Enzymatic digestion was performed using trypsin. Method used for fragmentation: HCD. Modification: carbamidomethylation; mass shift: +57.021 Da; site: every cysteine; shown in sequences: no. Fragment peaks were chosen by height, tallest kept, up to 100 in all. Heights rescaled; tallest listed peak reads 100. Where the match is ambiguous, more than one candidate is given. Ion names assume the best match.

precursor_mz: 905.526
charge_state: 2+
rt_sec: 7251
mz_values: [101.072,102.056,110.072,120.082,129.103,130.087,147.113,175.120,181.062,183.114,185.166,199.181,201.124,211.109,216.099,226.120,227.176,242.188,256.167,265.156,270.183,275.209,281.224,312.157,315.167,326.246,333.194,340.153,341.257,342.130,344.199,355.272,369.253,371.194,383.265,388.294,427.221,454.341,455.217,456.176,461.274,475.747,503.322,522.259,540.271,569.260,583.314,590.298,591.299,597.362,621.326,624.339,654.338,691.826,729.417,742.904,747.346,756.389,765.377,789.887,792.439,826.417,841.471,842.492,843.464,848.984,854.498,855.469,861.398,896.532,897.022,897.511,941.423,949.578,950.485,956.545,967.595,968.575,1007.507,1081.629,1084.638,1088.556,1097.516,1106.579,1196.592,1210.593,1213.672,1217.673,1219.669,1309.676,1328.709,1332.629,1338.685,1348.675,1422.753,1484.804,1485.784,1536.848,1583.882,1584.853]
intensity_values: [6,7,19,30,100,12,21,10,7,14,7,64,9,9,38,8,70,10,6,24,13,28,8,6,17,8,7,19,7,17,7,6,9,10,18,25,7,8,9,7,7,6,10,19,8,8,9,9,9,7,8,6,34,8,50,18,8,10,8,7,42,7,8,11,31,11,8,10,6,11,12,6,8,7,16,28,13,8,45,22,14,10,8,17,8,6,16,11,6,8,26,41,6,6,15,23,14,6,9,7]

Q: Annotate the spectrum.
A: 102.056: immonium E, 129.103: y1-H2O, 130.087: y1-NH3, 147.113: y1, 199.181: a2, 227.176: b2, 242.188: internal KL, 256.167: internal VGV, 270.183: internal LVG, 275.209: y2, 326.246: b3, 342.130: internal PED, 355.272: a4, 369.253: internal LVGV, 371.194: internal VGVD, 383.265: b4, 388.294: y3, 455.217: internal PEDI, 456.176: internal NPED, 503.322: y4, 583.314: internal PEDIK, 597.362: b6, 729.417: y6, 742.904: y13^2, 792.439: y14^2, 843.464: y7, 848.984: y15^2, 854.498: b8, 949.578: b9-H2O, 956.545: y8, 967.595: b9, 1081.629: b10, 1084.638: y9, 1213.672: y10, 1328.709: y11, 1422.753: b13, 1484.804: y13, 1583.882: y14

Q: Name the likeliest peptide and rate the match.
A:
* LLVGVDEKLNPEDIKK - 99%

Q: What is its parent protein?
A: ATP-citrate synthase (ACLY, P53396), residues 152 to 167.

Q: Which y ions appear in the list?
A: y1, y2, y3, y4, y6, y7, y8, y9, y10, y11, y13, y14 and y15.

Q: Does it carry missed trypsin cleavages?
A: Cleavage was missed after K8 and K15, for a total of 2.

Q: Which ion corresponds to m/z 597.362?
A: The signal at m/z 597.362 is annotated b6: the first 6 residues (LLVGVD), charge 1+.